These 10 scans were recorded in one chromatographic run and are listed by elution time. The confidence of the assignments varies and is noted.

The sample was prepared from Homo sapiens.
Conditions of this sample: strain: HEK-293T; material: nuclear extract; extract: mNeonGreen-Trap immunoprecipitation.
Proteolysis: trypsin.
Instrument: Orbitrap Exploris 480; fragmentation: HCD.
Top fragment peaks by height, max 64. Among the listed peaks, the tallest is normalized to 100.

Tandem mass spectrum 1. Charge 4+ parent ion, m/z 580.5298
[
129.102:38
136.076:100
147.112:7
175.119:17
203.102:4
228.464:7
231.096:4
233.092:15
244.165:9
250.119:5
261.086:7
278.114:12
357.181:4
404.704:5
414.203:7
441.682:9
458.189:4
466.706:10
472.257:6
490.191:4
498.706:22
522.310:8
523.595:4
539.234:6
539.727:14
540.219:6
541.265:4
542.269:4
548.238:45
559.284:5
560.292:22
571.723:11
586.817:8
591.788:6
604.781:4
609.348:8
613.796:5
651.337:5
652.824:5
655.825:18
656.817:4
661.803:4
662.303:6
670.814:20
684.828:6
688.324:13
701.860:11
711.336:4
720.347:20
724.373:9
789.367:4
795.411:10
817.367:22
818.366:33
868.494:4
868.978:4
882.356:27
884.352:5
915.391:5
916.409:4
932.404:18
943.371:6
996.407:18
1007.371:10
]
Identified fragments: 175.119 -> y1 +R, 522.310 -> y4 +PLH, 609.348 -> y5 +S, 724.373 -> y6 +D, 795.411 -> y7 +A, 414.203 -> b8^2+, 613.796 -> b13^2+, 670.814 -> b14^2+ +N, 604.781 -> b13-H2O^2+, 661.803 -> b14-H2O^2+, 662.303 -> b14-NH3^2+, 789.367 -> b17-H2O^2+
Matches:
  GGPESRKDPSGASNPSADSPLHR - 90%
Formula: C94H151N33O36; Explained intensity: 13%; Backbone bonds with an ion: 8 of 22; Species: Homo sapiens

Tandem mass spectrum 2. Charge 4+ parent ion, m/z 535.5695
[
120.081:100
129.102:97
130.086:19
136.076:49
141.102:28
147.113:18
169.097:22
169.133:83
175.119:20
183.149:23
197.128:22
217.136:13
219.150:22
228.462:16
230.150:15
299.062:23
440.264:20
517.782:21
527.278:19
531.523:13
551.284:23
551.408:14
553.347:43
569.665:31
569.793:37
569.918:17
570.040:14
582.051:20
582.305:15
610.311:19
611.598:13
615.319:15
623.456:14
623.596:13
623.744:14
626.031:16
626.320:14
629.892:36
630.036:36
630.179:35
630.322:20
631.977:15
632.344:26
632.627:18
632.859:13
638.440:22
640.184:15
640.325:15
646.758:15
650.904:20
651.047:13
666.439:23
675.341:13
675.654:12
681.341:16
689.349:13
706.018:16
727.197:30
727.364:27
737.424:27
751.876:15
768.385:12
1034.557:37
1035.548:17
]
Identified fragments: 175.119 -> y1 +R, 440.264 -> y4 +PAP, 1034.557 -> y9, 517.782 -> y9^2+, 737.424 -> y13^2+, 553.347 -> b5, 120.081 -> b2-NH3^2+
Matches:
  VRVPTIPITKPHTMKPAPR - 90%
Formula: C97H167N29O23S; Explained intensity: 18%; Backbone bonds with an ion: 5 of 18; Species: Homo sapiens

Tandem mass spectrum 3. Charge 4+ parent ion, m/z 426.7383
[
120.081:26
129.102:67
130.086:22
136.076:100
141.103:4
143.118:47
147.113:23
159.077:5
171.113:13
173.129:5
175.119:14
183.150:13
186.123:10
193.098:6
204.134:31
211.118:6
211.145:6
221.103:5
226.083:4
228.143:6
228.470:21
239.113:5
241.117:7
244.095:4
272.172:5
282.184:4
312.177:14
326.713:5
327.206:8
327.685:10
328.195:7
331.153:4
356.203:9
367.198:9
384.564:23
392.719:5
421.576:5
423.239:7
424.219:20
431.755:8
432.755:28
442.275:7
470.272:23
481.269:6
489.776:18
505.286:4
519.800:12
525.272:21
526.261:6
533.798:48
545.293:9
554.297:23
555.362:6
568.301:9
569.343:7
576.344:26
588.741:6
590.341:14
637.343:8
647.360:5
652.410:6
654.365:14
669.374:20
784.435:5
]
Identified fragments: 147.113 -> y1 +K, 204.134 -> y2 +G, 367.198 -> y3 +Y, 424.219 -> y4 +G, 525.272 -> y5 +T, 568.301 -> y10^2+, 228.143 -> b2 +AR, 470.272 -> b4 +LE, 569.343 -> b5 +V, 431.755 -> b7^2+ +HR, 505.286 -> b8^2+ +F, 533.798 -> b9^2+ +G, 356.203 -> b9^3+, 590.341 -> b10^2+ +I, 669.374 -> b12^2+ +TG, 129.102 -> y1-H2O, 130.086 -> y1-NH3, 186.123 -> y2-H2O, 211.118 -> b2-NH3, 423.239 -> b7-NH3^2+, 442.275 -> a4, 143.118 -> internal GI-CO, 159.077 -> internal TG, 171.113 -> internal GI, 120.081 -> immonium F, 136.076 -> immonium Y
Matches:
  ARLEVHRFGITGYGK - 99%
Formula: C77H122N24O20; Explained intensity: 61%; Backbone bonds with an ion: 11 of 14; Species: Homo sapiens

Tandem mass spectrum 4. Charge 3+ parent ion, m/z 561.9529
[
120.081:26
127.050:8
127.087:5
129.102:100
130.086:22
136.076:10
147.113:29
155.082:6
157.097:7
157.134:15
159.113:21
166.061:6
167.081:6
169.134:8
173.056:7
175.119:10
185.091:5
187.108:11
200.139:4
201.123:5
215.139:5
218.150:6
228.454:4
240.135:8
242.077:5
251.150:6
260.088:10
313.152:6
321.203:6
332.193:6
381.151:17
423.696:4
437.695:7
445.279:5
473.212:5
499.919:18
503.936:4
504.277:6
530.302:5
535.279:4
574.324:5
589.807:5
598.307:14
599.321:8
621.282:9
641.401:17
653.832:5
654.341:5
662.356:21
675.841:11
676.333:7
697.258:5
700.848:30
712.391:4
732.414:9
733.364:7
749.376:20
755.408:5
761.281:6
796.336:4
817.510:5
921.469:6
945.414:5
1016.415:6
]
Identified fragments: 147.113 -> y1 +K, 574.324 -> y5, 700.848 -> y12^2+, 749.376 -> y13^2+ +P, 499.919 -> y13^3+, 187.108 -> b2 +VS, 129.102 -> y1-H2O, 130.086 -> y1-NH3, 159.113 -> a2
Matches:
  VSPPEDEEVKNLAEK - 85%
  another sequence or form - 15%
Formula: C72H118N18O28; Explained intensity: 39%; Backbone bonds with an ion: 4 of 14; Species: Homo sapiens

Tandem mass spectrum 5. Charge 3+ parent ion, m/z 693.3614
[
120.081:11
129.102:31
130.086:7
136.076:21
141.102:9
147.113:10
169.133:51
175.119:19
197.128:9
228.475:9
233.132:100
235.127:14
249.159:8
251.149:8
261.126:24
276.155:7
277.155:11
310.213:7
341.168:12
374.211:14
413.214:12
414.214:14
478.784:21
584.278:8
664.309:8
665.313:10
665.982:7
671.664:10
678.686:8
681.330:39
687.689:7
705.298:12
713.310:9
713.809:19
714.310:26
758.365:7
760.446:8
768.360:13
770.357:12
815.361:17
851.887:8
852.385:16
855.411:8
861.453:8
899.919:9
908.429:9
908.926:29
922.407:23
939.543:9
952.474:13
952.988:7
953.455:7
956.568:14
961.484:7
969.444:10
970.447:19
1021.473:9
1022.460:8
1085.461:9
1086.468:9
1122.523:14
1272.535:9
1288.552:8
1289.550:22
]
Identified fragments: 175.119 -> y1 +R, 760.446 -> y7, 956.568 -> y9 +PV, 478.784 -> y9^2+, 861.453 -> y16^2+, 922.407 -> b8, 1021.473 -> b9 +V, 1122.523 -> b10 +T, 939.543 -> y9-NH3, 687.689 -> parent-NH3^3+, 120.081 -> immonium F
Matches:
  AERMGFTEVTPVTGASLRR - 90%
Formula: C88H148N28O28S; Explained intensity: 16%; Backbone bonds with an ion: 6 of 18; Species: Homo sapiens

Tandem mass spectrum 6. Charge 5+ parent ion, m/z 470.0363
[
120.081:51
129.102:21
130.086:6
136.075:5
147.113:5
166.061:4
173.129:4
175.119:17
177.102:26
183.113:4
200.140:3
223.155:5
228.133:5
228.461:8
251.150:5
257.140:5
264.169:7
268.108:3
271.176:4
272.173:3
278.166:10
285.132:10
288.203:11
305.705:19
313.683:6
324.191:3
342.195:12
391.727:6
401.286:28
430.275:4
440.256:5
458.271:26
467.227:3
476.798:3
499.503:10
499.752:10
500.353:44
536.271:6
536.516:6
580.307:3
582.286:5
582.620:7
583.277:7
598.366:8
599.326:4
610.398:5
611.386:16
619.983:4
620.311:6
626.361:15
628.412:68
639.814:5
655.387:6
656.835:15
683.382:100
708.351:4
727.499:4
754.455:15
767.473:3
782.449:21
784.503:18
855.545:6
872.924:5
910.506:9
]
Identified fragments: 147.113 -> y1 +K, 583.277 -> y9^2+, 639.814 -> y10^2+ +I, 708.351 -> y11^2+ +H, 872.924 -> y14^2+ +SEL, 582.286 -> y14^3+, 619.983 -> y15^3+ +I, 129.102 -> y1-H2O, 130.086 -> y1-NH3, 177.102 -> a2, 120.081 -> immonium F, 582.620 -> y14^3+ iso1
Matches:
  GFFHISELHIHWRDHTGEK - 90%
Formula: C108H152N32O28; Explained intensity: 19%; Backbone bonds with an ion: 6 of 18; Species: Homo sapiens
Looks chimeric with: RLSTPAGVQVILR, 3+, precursor 470.62. Ions: 175.119 -> y1, 288.203 -> y2, 401.286 -> y3, 458.271 -> b4, 500.353 -> y4, 626.361 -> b6, 628.412 -> y5, 683.382 -> b7, 782.449 -> b8, 784.503 -> y7, 855.545 -> y8, 910.506 -> b9

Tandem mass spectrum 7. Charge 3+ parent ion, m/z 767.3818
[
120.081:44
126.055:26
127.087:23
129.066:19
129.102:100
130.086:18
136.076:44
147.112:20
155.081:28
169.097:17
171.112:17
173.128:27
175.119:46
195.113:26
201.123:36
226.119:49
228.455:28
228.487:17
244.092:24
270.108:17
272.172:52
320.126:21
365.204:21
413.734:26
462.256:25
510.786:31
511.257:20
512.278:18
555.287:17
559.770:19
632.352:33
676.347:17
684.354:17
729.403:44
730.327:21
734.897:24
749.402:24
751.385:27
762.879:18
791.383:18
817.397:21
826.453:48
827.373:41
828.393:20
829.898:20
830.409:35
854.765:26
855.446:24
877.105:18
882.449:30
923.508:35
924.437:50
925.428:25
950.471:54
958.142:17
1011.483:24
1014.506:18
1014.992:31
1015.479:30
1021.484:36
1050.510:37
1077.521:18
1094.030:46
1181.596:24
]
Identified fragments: 175.119 -> y1 +R, 817.397 -> y8, 950.471 -> y18^2+, 1014.992 -> y19^2+ +E, 1050.510 -> y20^2+ +A, 1094.030 -> y21^2+ +S, 201.123 -> b2 +IS, 1011.483 -> b20-NH3^2+, 173.128 -> a2
Matches:
  ISAEGGEQVERVVEGPAQAMSR - 90%
Formula: C94H158N30O35S; Explained intensity: 17%; Backbone bonds with an ion: 6 of 21; Species: Homo sapiens

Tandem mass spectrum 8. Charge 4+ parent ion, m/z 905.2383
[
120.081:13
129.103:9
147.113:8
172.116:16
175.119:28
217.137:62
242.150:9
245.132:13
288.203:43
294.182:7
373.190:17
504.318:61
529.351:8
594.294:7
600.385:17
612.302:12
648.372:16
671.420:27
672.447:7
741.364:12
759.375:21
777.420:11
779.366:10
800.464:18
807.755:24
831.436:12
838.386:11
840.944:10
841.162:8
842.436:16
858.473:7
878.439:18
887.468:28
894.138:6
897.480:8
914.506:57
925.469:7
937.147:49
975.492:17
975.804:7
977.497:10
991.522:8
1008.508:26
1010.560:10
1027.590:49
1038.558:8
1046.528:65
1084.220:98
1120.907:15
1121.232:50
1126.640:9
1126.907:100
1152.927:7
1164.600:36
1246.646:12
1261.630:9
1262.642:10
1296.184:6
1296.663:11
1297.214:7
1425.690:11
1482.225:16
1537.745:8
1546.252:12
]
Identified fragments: 175.119 -> y1 +R, 288.203 -> y2 +L, 529.351 -> y4 +QI, 600.385 -> y5 +A, 671.420 -> y6 +A, 800.464 -> y7 +E, 914.506 -> y8 +N, 1027.590 -> y9 +L, 842.436 -> b8, 1038.558 -> b10 +PV, 858.473 -> b16^2+, 807.755 -> b23^3+, 1246.646 -> b24^2+ +A, 831.436 -> b24^3+, 1296.184 -> b25^2+ +V, 897.480 -> y8-NH3, 1010.560 -> y9-NH3, 120.081 -> immonium F
Matches:
  ANQTKEGLPVALDKHILGFDTGDAVLNEAAQILR - 90%
Formula: C159H261N45O51; Explained intensity: 27%; Backbone bonds with an ion: 13 of 33; Species: Homo sapiens

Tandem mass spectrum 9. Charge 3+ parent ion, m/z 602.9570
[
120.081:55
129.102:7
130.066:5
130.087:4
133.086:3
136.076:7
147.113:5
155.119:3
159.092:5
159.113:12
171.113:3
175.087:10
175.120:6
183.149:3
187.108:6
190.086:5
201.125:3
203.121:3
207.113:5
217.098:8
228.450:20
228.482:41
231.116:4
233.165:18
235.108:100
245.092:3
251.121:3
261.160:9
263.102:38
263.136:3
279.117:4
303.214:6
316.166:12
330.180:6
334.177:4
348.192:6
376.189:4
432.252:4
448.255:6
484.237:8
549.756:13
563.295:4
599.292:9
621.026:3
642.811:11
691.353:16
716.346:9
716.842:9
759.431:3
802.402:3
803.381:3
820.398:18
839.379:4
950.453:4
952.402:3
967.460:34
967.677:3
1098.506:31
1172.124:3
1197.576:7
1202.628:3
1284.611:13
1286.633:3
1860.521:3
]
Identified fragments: 147.113 -> y1 +K, 303.214 -> y2 +R, 432.252 -> y3 +E, 563.295 -> y4 +M, 691.353 -> y5 +Q, 820.398 -> y6 +E, 967.460 -> y7 +F, 484.237 -> y7^2+, 1098.506 -> y8 +M, 549.756 -> y8^2+, 1197.576 -> y9 +V, 599.292 -> y9^2+, 1284.611 -> y10 +S, 642.811 -> y10^2+, 716.346 -> y11^2+ +F, 263.102 -> b2 +DF, 376.189 -> b3 +L, 129.102 -> y1-H2O, 130.087 -> y1-NH3, 803.381 -> y6-NH3, 950.453 -> y7-NH3, 245.092 -> b2-H2O, 235.108 -> a2, 348.192 -> a3, 159.113 -> internal SV-CO, 187.108 -> internal SV, 203.121 -> internal VM-CO, 231.116 -> internal VM, 233.165 -> internal FL-CO, 251.121 -> internal MF-CO, 261.160 -> internal FL, 279.117 -> internal MF, 316.166 -> internal FSV-H2O, 334.177 -> internal FSV, 120.081 -> immonium F, 716.842 -> y11^2+ iso1
Matches:
  DFLFSVMFEQMERK - 99%
Formula: C82H123N19O23S2; Explained intensity: 74%; Backbone bonds with an ion: 12 of 13; Species: Homo sapiens

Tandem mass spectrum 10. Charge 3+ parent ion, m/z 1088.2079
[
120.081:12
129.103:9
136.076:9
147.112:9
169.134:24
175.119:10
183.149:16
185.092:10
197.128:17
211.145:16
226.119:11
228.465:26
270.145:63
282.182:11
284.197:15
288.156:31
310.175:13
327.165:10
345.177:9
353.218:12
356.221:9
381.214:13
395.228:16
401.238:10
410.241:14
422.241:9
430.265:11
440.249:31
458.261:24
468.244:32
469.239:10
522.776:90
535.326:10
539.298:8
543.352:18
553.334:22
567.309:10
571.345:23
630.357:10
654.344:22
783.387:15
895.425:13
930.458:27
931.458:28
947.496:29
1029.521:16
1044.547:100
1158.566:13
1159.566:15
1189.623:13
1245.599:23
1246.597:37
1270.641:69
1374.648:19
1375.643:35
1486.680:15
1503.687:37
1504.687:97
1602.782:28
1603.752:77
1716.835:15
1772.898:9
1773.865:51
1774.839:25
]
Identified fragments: 175.119 -> y1 +R, 630.357 -> y6, 947.496 -> y9 +PGY, 1044.547 -> y10 +P, 522.776 -> y10^2+, 1270.641 -> y12 +PE, 226.119 -> b3 +GAP, 410.241 -> b5 +LA, 783.387 -> y15-H2O^2+, 282.182 -> internal APL, 353.218 -> internal APLA, 381.214 -> internal PVPS, 395.228 -> internal PSPL, 136.076 -> immonium Y
Matches:
  GAPLAQELCSESIPVPSPLCPEPPGYTGPVTR - 60%
  another sequence or form - 40%